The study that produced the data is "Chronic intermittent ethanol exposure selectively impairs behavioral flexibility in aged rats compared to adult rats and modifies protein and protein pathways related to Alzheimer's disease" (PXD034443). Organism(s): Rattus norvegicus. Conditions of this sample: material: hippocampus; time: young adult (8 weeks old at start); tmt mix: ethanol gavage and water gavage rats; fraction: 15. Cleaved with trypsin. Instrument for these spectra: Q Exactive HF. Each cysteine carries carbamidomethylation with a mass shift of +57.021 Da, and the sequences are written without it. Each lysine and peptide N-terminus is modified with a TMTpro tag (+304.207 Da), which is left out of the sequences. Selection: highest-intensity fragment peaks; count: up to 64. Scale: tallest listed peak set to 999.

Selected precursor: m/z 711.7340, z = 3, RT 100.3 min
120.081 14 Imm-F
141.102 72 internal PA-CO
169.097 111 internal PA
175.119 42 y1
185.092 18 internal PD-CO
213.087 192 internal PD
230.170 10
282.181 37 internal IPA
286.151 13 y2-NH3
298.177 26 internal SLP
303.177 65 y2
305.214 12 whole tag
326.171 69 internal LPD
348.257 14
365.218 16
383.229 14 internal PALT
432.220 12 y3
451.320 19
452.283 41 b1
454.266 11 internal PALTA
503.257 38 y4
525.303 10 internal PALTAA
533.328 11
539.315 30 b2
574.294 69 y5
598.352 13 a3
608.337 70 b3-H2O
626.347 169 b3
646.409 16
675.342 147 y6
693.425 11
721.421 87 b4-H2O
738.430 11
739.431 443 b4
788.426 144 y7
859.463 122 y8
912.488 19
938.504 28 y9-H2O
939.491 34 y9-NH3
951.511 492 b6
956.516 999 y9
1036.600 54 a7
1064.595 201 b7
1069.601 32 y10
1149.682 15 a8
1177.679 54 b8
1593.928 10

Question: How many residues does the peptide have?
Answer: The peptide has 17 residues.

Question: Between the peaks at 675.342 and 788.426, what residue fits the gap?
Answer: Taking the difference yields 113.084, in agreement with leucine or isoleucine (L/I), residue mass 113.084.

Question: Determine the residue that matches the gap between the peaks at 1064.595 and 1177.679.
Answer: Gap 113.084: leucine or isoleucine (L/I), residue mass 113.084.

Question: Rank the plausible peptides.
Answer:
1) FSSLPDLIPALTAAEQR [near certain, 99%]

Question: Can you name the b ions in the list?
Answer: b1, b2, b3, b4, b6, b7 and b8.